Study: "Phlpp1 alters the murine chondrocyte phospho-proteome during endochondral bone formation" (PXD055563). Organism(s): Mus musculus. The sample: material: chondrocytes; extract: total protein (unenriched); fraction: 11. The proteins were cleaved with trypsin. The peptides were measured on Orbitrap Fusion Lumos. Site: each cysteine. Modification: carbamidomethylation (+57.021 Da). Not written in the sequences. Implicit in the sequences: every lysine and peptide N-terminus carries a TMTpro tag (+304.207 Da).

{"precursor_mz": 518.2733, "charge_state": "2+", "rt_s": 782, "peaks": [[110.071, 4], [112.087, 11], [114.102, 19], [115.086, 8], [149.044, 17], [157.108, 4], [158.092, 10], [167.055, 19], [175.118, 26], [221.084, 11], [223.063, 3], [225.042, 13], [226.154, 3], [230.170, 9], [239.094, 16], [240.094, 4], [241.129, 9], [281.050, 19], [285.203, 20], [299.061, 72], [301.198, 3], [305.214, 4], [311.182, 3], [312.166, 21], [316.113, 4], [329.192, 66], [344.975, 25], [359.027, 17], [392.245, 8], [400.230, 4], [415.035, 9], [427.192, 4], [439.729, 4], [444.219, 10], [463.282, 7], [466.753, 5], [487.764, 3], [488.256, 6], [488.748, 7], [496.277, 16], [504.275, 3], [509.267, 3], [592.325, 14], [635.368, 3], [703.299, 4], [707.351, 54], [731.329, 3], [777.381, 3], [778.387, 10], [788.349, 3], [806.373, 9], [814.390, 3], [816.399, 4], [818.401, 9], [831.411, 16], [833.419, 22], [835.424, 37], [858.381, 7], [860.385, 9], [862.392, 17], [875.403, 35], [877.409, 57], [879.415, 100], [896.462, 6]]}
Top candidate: SAEDGPR
How sure: 98%
Mods: only the fixed ones
Calculated monoisotopic mass: 1034.5317 Da
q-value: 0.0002
Interpreted peaks:
| m/z | ion |
|---|---|
| 112.087 | imm. R-NH3 |
| 157.108 | y1-H2O |
| 158.092 | y1-NH3 |
| 175.118 | y1 |
| 305.214 | whole tag |
| 311.182 | y3-H2O |
| 312.166 | y3-NH3 |
| 316.113 | AED internal |
| 329.192 | y3 |
| 392.245 | b1 |
| 427.192 | y4-NH3 |
| 444.219 | y4 |
| 463.282 | b2 |
| 509.267 | parent-H2O²⁺ |
| 592.325 | b3 |
| 707.351 | b4 |